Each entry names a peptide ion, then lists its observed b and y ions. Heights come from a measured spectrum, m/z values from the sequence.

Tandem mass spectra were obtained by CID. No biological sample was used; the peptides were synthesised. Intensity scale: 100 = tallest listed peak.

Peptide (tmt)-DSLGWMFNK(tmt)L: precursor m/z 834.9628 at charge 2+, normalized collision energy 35
345.197	29	b1
432.229	22	b2
489.360	9	y2
545.313	14	b3
602.335	19	b4
603.403	13	y3
619.352	4	y8++
750.471	31	y4
769.416	100	b9++
788.414	30	b5
881.512	35	y5
919.455	15	b6
1066.523	11	b7
1067.591	22	y6
1124.612	45	y7
1180.566	6	b8
1237.696	9	y8
1324.729	24	y9

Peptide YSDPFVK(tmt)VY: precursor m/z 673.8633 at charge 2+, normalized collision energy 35
281.150	3	y2
366.130	4	b3
491.302	28	y6++
533.792	23	b7++
548.816	10	y7++
583.326	100	b8++
592.332	3	y8++
610.251	4	b5
638.407	28	y3
709.319	16	b6
737.476	7	y4
884.544	3	y5
981.597	15	y6
1066.577	7	b7
1096.624	3	y7

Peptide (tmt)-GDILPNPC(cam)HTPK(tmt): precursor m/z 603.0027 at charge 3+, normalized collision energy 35
287.192	1	b1
356.221	7	y4++
376.276	18	y1
402.219	12	b2
473.328	100	y2
484.763	42	y6++
515.303	11	b3
541.784	2	y7++
574.376	31	y3
590.311	19	y8++
617.316	18	b9++
628.387	44	b4
646.853	7	y9++
667.840	76	b10++
703.395	8	y10++
711.435	21	y4
716.366	2	b11++
725.440	2	b5
760.908	9	y11++
839.482	59	b6
871.466	3	y5
968.518	4	y6
1096.566	13	b8

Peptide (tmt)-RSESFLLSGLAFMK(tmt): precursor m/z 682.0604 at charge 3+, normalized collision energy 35
301.677	1	b3++
327.696	1	y3++
345.193	3	b4++
376.276	32	y1
418.727	1	b5++
448.267	3	y6++
473.303	3	b2
475.269	9	b6++
491.783	4	y7++
507.316	75	y2
531.811	17	b7++
548.325	3	y8++
575.327	15	b8++
602.346	12	b3
603.838	35	b9++
604.867	29	y9++
654.385	80	y3
660.380	100	b10++
689.378	1	b4
695.898	68	b11++
721.918	7	y11++
725.422	35	y4
769.432	44	b12++
786.439	4	y12++
829.955	4	y13++
834.953	16	b13++
836.446	4	b5
838.506	5	y5
895.527	8	y6
949.530	4	b6
982.559	5	y7
1062.615	5	b7
1095.643	1	y8
1149.646	1	b8
1206.668	12	b9
1208.727	5	y9

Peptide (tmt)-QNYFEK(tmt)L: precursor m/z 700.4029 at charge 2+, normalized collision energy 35
358.229	18	b1
464.771	1	y5++
472.272	25	b2
489.360	38	y2
521.792	2	y6++
618.402	19	y3
634.856	100	b6++
635.335	75	b3
765.471	23	y4
782.403	13	b4
911.446	38	b5
928.534	24	y5
1042.577	36	y6

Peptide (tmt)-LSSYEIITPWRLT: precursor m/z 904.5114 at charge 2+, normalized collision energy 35
343.254	31	b1
389.251	3	y3
430.286	18	b2
443.761	2	y7++
500.303	5	y8++
517.318	22	b3
564.824	4	y9++
575.330	4	y4
646.356	16	y10++
672.383	43	y5
680.382	24	b4
733.388	4	y12++
773.430	51	y6
788.440	5	b11++
809.424	100	b5
844.982	5	b12++
886.515	37	y7
922.508	51	b6
999.599	40	y8
1035.592	57	b7
1128.641	23	y9
1136.640	46	b8
1233.693	1	b9
1291.704	18	y10
1378.737	8	y11
1419.772	3	b10
1465.769	22	y12

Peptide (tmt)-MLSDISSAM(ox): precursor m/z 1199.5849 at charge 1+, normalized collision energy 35
361.211	4	b1
474.295	10	b2
561.327	8	b3
676.354	100	b4
789.438	65	b5
839.382	2	y8
876.470	45	b6
963.502	37	b7
1034.539	87	b8

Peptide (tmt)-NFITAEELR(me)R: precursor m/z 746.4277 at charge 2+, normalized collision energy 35
344.213	6	b1
345.236	4	y2
458.320	7	y3
491.282	14	b2
574.825	2	y9++
587.362	14	y4
604.366	22	b3
659.372	30	b9++
705.413	10	b4
716.405	100	y5
776.450	8	b5
787.442	2	y6
888.490	6	y7
905.493	30	b6
1001.574	6	y8
1034.536	43	b7
1147.620	12	b8
1148.642	6	y9
1317.736	41	b9

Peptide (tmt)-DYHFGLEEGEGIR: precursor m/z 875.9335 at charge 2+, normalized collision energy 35
345.224	100	y3
474.267	2	y4
480.243	17	y9++
481.750	5	b6++
508.260	36	b2
531.289	57	y5
546.272	12	b7++
610.793	10	b8++
622.307	12	y11++
639.304	10	b9++
645.319	69	b3
660.331	52	y6
703.825	26	b10++
732.336	38	b11++
788.878	10	b12++
789.374	31	y7
792.388	38	b4
849.409	26	b5
902.458	12	y8
959.479	88	y9
962.493	29	b6
1091.536	50	b7
1106.548	90	y10
1220.578	45	b8
1243.607	57	y11
1277.600	7	b9
1406.670	98	y12
1463.664	10	b11
1576.748	14	b12